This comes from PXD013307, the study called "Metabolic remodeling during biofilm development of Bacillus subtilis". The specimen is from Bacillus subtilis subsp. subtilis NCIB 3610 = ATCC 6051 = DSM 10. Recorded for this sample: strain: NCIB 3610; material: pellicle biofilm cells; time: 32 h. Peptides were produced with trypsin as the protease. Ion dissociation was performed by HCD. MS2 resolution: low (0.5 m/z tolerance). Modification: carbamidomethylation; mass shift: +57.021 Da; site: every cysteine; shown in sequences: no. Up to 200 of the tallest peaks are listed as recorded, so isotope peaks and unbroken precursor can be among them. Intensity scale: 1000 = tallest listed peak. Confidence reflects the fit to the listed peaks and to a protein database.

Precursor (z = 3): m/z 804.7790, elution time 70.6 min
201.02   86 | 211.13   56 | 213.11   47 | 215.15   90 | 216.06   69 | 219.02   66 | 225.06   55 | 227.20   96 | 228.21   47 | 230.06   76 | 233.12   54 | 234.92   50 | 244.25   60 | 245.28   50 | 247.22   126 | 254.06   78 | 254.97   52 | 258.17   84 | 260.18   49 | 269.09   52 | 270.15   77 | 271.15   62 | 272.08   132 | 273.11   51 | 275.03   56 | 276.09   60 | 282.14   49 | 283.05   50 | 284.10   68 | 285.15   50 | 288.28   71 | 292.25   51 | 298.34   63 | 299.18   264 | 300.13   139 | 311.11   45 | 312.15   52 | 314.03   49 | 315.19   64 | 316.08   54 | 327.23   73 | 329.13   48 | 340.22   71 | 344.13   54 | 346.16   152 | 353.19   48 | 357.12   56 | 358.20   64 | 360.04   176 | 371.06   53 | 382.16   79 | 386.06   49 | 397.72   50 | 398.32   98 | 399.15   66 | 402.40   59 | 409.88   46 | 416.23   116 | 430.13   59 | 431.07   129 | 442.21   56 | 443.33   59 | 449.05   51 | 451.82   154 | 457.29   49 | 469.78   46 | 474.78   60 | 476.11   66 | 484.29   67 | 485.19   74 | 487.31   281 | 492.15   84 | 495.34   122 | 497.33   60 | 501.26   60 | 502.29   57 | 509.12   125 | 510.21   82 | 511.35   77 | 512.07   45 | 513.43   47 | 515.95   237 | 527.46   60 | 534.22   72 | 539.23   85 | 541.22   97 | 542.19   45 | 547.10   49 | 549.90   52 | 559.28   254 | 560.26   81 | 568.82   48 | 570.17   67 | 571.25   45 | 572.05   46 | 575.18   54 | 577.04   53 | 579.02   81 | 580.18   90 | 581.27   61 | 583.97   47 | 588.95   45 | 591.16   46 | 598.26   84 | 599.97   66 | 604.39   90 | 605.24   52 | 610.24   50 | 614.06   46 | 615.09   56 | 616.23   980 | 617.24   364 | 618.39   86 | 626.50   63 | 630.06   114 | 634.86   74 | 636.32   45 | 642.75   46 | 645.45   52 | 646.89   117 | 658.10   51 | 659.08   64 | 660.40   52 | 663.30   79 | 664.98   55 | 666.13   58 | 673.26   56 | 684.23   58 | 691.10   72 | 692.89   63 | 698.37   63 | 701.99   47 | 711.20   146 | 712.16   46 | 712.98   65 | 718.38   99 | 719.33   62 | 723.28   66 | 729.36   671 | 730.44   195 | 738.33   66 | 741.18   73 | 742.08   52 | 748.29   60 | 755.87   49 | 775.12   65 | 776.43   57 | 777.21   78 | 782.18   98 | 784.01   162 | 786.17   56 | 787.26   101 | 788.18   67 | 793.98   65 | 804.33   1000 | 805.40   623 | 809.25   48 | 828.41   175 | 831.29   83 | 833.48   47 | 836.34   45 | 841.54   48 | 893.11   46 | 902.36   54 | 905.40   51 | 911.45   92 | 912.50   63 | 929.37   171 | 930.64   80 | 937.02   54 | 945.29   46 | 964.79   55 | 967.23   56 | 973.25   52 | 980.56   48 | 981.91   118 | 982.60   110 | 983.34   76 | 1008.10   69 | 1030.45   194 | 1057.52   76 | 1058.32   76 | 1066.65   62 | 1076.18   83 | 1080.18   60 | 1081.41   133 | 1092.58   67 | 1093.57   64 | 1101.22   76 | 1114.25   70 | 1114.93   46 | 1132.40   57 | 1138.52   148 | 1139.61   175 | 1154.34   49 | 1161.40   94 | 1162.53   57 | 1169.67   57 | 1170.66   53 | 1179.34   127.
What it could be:
#1 ANLVSEVLHEDIYTVLGGTLLR (very strong, 99%)
Chemical formula: C108H178N28O34 | Calculated monoisotopic mass: 2411.3060 Da | Mass error: +3.8 ppm | Backbone bonds with an ion: 8 of 21 | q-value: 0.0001 | Source protein: Choline transport ATP-binding protein OpuBA (opuBA, Q45460) | Residues: 309-330 | Order taken from the database: A1-L3, V4-D11, I12-Y13, G18-T19, L20-R22
Ion assignments: 201.02 y3^2, 299.18 b3, 541.22 y5-H2O, 559.28 y5, 560.26 y5 M+1, 598.26 y6-H2O, 604.39 b11^2, 616.23 y6, 617.24 y6 M+1, 729.36 y7, 730.44 y7 M+1, 828.41 y8, 911.45 y9-H2O, 929.37 y9